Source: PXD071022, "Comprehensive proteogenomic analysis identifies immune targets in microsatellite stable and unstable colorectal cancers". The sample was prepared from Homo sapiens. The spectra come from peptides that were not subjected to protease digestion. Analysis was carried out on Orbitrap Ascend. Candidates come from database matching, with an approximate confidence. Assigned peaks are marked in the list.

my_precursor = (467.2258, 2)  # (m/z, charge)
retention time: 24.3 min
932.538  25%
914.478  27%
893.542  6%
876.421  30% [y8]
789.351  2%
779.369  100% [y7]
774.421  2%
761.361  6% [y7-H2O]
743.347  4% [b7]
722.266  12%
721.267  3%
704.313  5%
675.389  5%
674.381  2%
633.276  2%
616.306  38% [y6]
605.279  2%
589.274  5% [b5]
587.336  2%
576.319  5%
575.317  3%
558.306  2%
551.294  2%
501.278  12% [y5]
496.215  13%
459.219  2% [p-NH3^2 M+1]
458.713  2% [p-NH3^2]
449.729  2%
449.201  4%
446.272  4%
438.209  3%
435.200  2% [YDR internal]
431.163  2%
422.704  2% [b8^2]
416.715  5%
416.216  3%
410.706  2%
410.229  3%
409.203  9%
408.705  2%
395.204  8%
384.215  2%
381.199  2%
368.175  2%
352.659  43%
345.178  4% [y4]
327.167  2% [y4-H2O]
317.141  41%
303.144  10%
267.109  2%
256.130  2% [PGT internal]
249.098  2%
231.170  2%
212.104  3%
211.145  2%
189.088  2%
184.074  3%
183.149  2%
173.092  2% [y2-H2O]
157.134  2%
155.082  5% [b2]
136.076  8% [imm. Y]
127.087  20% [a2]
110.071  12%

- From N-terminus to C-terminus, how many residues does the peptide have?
  9 residues long.

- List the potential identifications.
  GPYDRPGTA
Confidence: 0.99

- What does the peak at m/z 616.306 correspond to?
  mz=616.306; ion=y6; description=the last 6 residues (DRPGTA), charge 1+

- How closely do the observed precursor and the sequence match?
  The theoretical m/z is 467.2249, which gives an error of +2.0 ppm.

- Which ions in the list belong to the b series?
  b2, b5, b7 and b8.